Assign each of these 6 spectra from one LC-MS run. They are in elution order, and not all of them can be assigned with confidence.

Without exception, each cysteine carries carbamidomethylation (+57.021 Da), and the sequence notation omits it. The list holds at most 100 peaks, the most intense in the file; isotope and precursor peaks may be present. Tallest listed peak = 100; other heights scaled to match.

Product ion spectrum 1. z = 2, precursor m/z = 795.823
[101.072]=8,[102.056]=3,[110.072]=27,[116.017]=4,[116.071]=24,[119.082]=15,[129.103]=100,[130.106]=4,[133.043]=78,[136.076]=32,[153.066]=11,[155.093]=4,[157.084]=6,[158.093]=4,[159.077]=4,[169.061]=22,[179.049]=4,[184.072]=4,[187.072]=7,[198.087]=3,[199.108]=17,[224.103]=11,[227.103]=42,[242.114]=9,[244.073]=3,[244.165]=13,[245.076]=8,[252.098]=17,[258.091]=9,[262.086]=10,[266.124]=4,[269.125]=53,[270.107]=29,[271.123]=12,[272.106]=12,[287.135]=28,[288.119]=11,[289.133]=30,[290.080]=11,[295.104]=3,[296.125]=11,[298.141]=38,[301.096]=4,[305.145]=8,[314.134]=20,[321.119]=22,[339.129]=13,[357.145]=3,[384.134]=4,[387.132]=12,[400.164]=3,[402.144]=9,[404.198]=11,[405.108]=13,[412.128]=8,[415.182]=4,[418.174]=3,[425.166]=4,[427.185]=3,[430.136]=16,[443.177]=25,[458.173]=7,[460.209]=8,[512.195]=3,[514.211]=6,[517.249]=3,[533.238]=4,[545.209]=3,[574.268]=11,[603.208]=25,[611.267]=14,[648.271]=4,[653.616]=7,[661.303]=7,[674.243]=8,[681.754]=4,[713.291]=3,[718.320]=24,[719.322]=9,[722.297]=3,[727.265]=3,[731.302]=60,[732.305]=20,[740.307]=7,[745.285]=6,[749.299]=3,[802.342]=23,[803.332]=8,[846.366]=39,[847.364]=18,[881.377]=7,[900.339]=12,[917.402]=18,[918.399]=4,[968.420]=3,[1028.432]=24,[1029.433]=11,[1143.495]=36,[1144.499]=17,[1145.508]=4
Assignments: 116.07 is y1, 244.17 is y2, 404.20 is y3, 533.24 is y4, 648.27 is y5, 749.30 is y6, 846.37 is y7, 917.40 is y8, 1143.50 is y10, 731.30 is y13²⁺, 187.07 is b2, 288.12 is b3, 545.21 is b5, 674.24 is b6, 745.29 is b7, 1028.43 is y9-H2O, 722.30 is y13-H2O²⁺, 169.06 is b2-H2O, 270.11 is b3-H2O, 430.14 is b4-H2O, 727.27 is b7-H2O, 102.06 is a1, 159.08 is a2, 296.13 is internal PTD-H2O, 298.14 is internal PEA, 314.13 is internal PTD, 387.13 is internal CPE, 400.16 is internal ECK-H2O, 405.11 is internal DEC, 418.17 is internal ECK, 443.18 is internal PTDE, 458.17 is internal CPEA, 603.21 is internal PTDEC, 611.27 is internal PEAPTD, 133.04 is Imm-C(cam), 847.36 is y7 isotope, 918.40 is y8 isotope, 1029.43 is y9-H2O isotope, 1144.50 is y10 isotope, 1145.51 is y10 2nd isotope
Rank 1: EGTCPEAPTDECKP (confidence 0.99)

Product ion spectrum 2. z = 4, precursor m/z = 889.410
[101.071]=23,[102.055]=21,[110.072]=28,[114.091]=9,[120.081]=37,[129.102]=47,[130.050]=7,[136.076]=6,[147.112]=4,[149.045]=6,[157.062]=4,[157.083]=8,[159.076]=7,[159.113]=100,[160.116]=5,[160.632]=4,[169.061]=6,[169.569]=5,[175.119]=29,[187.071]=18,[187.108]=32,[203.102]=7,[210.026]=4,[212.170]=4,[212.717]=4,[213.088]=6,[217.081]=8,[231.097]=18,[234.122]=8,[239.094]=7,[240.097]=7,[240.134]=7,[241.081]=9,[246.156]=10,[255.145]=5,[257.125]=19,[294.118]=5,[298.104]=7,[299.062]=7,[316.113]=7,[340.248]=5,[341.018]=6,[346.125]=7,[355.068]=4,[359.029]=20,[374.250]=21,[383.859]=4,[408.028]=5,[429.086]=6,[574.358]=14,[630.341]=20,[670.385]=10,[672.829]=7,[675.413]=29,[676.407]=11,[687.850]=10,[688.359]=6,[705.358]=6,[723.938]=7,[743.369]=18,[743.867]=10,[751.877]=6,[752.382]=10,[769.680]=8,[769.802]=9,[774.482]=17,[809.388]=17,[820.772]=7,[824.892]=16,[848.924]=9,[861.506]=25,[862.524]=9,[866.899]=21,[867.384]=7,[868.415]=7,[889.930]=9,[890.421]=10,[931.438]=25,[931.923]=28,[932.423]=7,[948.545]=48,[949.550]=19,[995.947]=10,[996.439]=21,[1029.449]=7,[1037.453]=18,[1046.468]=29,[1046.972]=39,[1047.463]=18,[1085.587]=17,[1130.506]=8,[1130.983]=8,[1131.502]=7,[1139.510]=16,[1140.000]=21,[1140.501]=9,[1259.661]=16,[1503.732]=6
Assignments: 175.12 is y1, 246.16 is y2, 374.25 is y3, 574.36 is y5, 675.41 is y6, 774.48 is y7, 861.51 is y8, 948.55 is y9, 1085.59 is y10, 1259.66 is y12, 630.34 is y12²⁺, 687.85 is y13²⁺, 751.88 is y14²⁺, 809.39 is y15²⁺, 866.90 is y16²⁺, 931.44 is y17²⁺, 995.95 is y18²⁺, 1046.47 is y19²⁺, 1139.51 is y21²⁺, 187.11 is b2, 670.39 is b6, 743.37 is y14-NH3²⁺, 1037.45 is y19-H2O²⁺, 1130.51 is y21-H2O²⁺, 1130.98 is y21-NH3²⁺, 159.11 is a2, 159.08 is internal EG-CO, 169.06 is internal EG-H2O, 187.07 is internal EG, 203.10 is internal TT, 213.09 is internal ET-H2O, 217.08 is internal SE, 231.10 is internal ET, 257.13 is internal QQ, 298.10 is internal EEG-H2O, 316.11 is internal EEG, 346.13 is internal SEE, 101.07 is Imm-Q, 102.06 is Imm-E, 110.07 is Imm-H, 120.08 is Imm-F, 160.12 is a2 isotope, 743.87 is y14-NH3²⁺ isotope, 752.38 is y14²⁺ isotope, 949.55 is y9 isotope, 1046.97 is y19²⁺ isotope
Rank 1: SVQQKVNFSEEGETEEDDQDSSHSSVTTVKAR picked at isotope +1 (confidence 0.85)

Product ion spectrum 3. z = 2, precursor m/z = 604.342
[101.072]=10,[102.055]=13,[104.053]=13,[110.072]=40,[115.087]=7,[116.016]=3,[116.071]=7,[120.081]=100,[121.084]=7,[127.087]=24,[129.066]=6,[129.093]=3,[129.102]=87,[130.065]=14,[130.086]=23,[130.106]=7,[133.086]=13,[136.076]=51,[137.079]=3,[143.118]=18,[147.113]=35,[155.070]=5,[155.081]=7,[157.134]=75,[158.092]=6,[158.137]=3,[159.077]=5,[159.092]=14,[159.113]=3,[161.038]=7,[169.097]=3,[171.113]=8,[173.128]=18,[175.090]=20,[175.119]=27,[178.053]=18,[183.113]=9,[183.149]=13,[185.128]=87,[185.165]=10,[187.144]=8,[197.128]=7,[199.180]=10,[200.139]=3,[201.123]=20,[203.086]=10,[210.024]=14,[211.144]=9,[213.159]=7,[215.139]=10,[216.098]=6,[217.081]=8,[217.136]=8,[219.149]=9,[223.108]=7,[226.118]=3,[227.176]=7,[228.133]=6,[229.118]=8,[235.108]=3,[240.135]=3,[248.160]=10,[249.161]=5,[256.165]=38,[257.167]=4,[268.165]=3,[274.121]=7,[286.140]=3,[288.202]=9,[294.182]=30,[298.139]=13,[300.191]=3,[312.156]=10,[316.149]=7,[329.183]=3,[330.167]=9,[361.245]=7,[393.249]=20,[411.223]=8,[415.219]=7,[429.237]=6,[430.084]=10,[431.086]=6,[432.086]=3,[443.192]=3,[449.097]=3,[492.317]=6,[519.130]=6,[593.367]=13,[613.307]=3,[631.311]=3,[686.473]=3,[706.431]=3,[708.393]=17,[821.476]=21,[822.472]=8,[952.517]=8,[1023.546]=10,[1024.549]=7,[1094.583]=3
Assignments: 147.11 is y1, 294.18 is y2, 393.25 is y3, 492.32 is y4, 593.37 is y5, 708.39 is y6, 821.48 is y7, 952.52 is y8, 1023.55 is y9, 1094.58 is y10, 185.13 is b2, 256.17 is b3, 129.10 is y1-H2O, 130.09 is y1-NH3, 157.13 is a2, 274.12 is internal AAM, 298.14 is internal DTV-H2O, 300.19 is internal TVV, 312.16 is internal LDT-H2O, 316.15 is internal DTV, 330.17 is internal LDT, 415.22 is internal DTVV, 429.24 is internal LDTV, 104.05 is Imm-M, 120.08 is Imm-F, 121.08 is Imm-F isotope, 130.11 is y1-H2O isotope, 158.14 is a2 isotope, 257.17 is b3 isotope, 822.47 is y7 isotope, 1024.55 is y9 isotope
Rank 1: LAAMLDTVVFK (confidence 0.99)

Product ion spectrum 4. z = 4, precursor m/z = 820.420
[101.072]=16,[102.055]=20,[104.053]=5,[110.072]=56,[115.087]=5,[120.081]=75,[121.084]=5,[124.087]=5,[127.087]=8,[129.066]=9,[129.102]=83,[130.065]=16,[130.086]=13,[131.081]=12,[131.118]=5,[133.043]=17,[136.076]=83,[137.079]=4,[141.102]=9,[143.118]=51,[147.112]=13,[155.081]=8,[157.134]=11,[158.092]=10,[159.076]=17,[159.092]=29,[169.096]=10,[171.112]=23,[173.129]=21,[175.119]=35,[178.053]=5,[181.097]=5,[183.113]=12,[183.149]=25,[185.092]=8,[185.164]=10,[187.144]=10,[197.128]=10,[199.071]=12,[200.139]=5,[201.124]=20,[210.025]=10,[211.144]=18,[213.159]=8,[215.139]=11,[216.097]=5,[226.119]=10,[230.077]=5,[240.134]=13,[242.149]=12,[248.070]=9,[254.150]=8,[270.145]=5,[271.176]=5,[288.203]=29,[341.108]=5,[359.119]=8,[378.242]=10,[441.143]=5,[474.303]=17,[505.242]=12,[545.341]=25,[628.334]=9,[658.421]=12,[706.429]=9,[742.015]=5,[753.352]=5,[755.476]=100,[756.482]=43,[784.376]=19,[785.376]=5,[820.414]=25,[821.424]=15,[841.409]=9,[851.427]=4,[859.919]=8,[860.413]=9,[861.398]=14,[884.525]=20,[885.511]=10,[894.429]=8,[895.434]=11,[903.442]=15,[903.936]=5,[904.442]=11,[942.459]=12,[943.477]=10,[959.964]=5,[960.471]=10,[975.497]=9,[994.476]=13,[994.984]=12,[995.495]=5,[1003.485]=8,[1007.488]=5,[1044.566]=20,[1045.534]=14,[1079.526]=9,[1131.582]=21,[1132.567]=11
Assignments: 175.12 is y1, 288.20 is y2, 474.30 is y4, 545.34 is y5, 658.42 is y6, 755.48 is y7, 378.24 is y7²⁺, 884.53 is y8, 1044.57 is y9, 1131.58 is y10, 942.46 is y17²⁺, 226.12 is b2, 784.38 is b6, 859.92 is b13²⁺, 903.44 is b14²⁺, 959.96 is b15²⁺, 1003.49 is b16²⁺, 158.09 is y1-NH3, 271.18 is y2-NH3, 628.33 is y12-H2O²⁺, 895.43 is b7-NH3, 894.43 is b14-H2O²⁺, 994.48 is b16-H2O²⁺, 820.41 is precursor⁴⁺, 101.07 is Imm-Q, 102.06 is Imm-E, 133.04 is Imm-C(cam), 136.08 is Imm-Y, 137.08 is Imm-Y isotope, 756.48 is y7 isotope, 785.38 is b6 isotope, 860.41 is b13²⁺ isotope, 903.94 is b14²⁺ isotope, 904.44 is b14²⁺ 2nd isotope, 960.47 is b15²⁺ isotope, 994.98 is b16-H2O²⁺ isotope, 995.50 is b16-H2O²⁺ 2nd isotope
Rank 1: PQCRLEKLQLEYCSLSAASCEPLASVLR (confidence 0.90)

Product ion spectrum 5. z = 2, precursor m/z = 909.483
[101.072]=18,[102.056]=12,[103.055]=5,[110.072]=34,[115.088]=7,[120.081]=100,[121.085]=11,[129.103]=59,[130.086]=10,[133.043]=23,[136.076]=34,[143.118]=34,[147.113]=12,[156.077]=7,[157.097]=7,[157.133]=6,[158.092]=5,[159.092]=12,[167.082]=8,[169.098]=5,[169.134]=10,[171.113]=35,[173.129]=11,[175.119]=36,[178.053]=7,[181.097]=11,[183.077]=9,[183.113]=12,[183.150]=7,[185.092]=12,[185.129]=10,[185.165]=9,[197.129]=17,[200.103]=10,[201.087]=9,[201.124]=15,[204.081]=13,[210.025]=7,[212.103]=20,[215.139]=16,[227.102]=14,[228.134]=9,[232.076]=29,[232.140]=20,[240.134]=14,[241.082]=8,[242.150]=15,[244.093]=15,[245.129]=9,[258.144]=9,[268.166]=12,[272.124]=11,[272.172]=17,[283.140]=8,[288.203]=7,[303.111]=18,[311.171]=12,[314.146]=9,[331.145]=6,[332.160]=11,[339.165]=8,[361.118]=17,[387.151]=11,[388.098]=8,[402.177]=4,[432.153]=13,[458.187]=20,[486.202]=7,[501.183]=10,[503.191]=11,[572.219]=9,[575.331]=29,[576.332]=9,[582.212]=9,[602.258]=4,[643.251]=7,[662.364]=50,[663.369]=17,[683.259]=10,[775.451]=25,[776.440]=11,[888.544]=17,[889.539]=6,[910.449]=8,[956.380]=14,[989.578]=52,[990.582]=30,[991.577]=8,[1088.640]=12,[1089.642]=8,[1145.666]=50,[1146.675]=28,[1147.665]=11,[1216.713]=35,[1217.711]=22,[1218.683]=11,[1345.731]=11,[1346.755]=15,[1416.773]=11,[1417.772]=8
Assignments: 175.12 is y1, 232.14 is y2, 575.33 is y5, 662.36 is y6, 775.45 is y7, 888.54 is y8, 989.58 is y9, 1088.64 is y10, 1145.67 is y11, 1216.71 is y12, 1345.73 is y13, 1416.77 is y14, 171.11 is b2, 242.15 is b3, 402.18 is b4, 602.26 is b6, 158.09 is y1-NH3, 143.12 is a2, 228.13 is internal AGV, 240.13 is internal GVT-H2O, 258.14 is internal GVT, 272.12 is internal AEA, 303.11 is internal ACA, 331.15 is internal VAC, 332.16 is internal SPF, 361.12 is internal CAE, 432.15 is internal ACAE, 102.06 is Imm-E, 120.08 is Imm-F, 133.04 is Imm-C(cam), 121.09 is Imm-F isotope, 576.33 is y5 isotope, 663.37 is y6 isotope, 990.58 is y9 isotope, 991.58 is y9 2nd isotope, 1089.64 is y10 isotope, 1146.68 is y11 isotope, 1217.71 is y12 isotope, 1417.77 is y14 isotope
Rank 1: AVACAEAGVTLISPFVGR (confidence 0.99)

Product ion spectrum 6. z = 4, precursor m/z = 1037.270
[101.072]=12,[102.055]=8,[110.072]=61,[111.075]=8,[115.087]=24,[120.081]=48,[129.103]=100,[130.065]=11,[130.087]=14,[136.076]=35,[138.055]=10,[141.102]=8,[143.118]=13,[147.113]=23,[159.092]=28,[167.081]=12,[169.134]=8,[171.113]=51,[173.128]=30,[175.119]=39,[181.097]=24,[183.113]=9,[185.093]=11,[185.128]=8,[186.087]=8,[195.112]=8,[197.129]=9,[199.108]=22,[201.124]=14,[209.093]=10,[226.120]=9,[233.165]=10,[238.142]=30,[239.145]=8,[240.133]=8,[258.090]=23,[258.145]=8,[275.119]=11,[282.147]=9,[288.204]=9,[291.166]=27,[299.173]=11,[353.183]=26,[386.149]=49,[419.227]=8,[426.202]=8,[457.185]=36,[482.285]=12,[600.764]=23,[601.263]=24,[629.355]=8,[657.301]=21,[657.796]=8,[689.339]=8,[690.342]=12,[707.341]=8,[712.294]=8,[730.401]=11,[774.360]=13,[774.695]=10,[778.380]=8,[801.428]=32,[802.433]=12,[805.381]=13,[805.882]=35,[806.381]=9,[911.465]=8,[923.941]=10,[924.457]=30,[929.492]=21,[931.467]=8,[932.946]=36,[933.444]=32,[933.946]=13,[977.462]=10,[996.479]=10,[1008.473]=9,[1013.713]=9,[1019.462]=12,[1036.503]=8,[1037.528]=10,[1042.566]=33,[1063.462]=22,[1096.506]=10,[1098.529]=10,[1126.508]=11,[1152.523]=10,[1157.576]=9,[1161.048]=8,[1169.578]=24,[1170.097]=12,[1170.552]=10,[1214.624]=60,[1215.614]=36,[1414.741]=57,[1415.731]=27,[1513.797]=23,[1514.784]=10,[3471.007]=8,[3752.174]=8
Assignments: 175.12 is y1, 288.20 is y2, 482.29 is y4, 629.36 is y5, 730.40 is y6, 801.43 is y7, 929.49 is y8, 1042.57 is y9, 1214.62 is y11, 1414.74 is y13, 1513.80 is y14, 1170.10 is y22²⁺, 199.11 is b2, 996.48 is b20²⁺, 181.10 is b2-H2O, 171.11 is a2, 240.13 is internal SIG-H2O, 258.15 is internal SIG, 282.15 is internal PPS, 353.18 is internal PPSA, 101.07 is Imm-Q, 102.06 is Imm-E, 110.07 is Imm-H, 120.08 is Imm-F, 111.08 is Imm-H isotope, 802.43 is y7 isotope
Rank 1: PTPPSAPQEATEGSKVTEPSAPCQ[Deamidated]ALVSIGDLQATFHGIR (confidence 0.55); alternatively PTPPSAPQEATEGSKVTEPSAPCQALVSIGDLQATFHGIR picked at isotope +1 (confidence 0.25); alternatively PTPPSAPQ[Deamidated]EATEGSKVTEPSAPCQALVSIGDLQATFHGIR (confidence 0.10)

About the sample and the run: In terms of species, the sample is from Homo sapiens. Experimental condition: material: peripheral blood mononuclear cells; treatment: inflammatory stimulation plus dexamethasone; extract: cytoplasmic proteins. Acquired with HCD fragmentation.